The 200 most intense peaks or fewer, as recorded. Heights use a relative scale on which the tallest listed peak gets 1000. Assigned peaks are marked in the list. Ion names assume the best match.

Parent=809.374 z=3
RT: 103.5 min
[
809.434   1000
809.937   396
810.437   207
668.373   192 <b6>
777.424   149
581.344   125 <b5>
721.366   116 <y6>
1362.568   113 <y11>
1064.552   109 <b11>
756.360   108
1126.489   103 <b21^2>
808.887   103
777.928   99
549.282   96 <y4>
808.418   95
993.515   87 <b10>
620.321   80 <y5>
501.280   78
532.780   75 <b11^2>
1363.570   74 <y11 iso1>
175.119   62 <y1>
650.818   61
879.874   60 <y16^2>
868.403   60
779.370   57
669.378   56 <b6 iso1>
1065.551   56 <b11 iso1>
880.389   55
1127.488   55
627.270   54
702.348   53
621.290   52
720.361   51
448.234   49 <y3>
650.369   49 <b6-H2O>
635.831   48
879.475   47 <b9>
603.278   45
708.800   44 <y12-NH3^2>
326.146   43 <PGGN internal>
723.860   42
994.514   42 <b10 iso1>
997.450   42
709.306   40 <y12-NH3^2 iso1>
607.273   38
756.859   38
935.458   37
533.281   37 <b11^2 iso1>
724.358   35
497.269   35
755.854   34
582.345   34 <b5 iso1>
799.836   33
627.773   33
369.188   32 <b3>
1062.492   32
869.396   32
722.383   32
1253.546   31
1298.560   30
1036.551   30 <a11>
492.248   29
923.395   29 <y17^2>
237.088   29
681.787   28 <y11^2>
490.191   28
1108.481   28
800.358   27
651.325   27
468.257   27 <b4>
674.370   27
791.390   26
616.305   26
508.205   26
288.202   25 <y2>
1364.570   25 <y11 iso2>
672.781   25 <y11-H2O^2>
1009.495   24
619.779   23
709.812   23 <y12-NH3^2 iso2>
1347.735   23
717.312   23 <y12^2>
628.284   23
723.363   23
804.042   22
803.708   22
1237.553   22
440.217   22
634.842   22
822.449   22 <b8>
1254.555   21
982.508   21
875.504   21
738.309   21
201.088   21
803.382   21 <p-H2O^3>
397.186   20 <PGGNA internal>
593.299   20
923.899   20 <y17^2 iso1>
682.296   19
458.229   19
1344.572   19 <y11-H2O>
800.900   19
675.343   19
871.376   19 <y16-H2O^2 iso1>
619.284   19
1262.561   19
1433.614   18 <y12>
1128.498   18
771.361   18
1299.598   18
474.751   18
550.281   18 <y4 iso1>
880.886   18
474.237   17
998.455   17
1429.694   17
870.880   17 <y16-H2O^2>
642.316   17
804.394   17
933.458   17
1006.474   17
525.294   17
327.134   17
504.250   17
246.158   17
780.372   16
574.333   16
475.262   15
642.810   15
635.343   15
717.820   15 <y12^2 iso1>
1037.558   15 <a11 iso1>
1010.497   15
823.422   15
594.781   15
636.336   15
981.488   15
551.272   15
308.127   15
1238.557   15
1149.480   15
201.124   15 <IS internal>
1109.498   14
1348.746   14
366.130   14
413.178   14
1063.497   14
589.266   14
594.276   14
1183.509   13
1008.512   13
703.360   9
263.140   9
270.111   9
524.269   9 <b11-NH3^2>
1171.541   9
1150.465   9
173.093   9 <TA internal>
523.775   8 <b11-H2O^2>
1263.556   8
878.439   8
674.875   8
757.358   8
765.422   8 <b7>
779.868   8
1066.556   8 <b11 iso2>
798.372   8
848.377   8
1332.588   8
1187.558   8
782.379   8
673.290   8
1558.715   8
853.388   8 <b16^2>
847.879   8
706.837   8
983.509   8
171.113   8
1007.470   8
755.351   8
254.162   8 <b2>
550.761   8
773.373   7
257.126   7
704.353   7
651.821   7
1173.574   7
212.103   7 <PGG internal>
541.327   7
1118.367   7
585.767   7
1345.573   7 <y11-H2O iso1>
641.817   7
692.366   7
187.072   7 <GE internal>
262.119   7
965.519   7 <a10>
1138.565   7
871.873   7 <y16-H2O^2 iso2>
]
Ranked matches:
1) RPDVISPGGNAYGEEM[+31.9898]TATC[+57.0215]LR	85%
2) something else	15%
Calculated mass: 2425.1002 Da | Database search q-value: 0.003 | Residues the ladder does not order: R1-P2, Y12-M16

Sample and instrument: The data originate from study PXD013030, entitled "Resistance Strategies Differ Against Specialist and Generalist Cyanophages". Recorded for this sample: organism: Synechococcus; treatment: cyanophage infection. Cleaved with trypsin. Peptides were fragmented with HCD and the spectra were recorded on Q Exactive.